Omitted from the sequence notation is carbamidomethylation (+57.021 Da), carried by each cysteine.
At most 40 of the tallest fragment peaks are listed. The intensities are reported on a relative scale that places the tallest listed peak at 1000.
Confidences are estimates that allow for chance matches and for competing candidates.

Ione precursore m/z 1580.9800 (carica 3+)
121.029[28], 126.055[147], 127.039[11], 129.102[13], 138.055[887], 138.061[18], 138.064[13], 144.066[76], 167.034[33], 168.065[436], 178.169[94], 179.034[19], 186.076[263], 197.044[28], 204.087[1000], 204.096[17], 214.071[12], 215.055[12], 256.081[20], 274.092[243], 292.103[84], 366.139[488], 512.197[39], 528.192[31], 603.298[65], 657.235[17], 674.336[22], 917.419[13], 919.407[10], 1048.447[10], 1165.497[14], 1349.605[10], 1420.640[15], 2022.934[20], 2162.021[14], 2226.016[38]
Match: AVISMLN(HexNAc5Hex6Fuc1NeuAc2)ETM(ox)NEAPEETK selected as M+2
Reliability: probable, 90%
PTMs: an N-glycan of composition HexNAc5Hex6Fuc1NeuAc2 on N7 and oxidation on M10
Elemental formula: C187H308N28O108S2
Intensity explained: 89%
Bonds covered: 4 of 17
Protein: Excitatory amino acid transporter 2 (Slc1a2, P43006)
Protein positions: 209-226
Protein's organism: Mus musculus
Order taken from the database: A1-E8, T9-M10, N11-E12, P14-K18
Assignments:
| m/z | ion |
|---|---|
| 204.087 | HexNAc |
| 138.055 | HexNAc fragment |
| 366.139 | HexHexNAc |
| 168.065 | HexNAc-2H2O |
| 186.076 | HexNAc-H2O |
| 274.092 | NeuAc-H2O |
| 292.103 | NeuAc |
| 144.066 | HexNAc fragment |
| 603.298 | y5+ |
| 512.197 | HexHexNAcFuc |
| 2226.016 | Y1+ |
| 528.192 | Hex2HexNAc |
| 674.336 | y6+ |
| 2022.934 | Y0+ |
| 657.235 | HexHexNAcNeuAc |
| 1420.640 | b13+ |
| 1165.497 | y10+ |
| 129.102 | y1-H2O+ |
| 917.419 | y8+ |
| 1349.605 | b12+ |

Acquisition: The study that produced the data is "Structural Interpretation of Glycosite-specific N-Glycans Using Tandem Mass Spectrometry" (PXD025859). Protease used: trypsin. Measured on Orbitrap Fusion Lumos (HCD).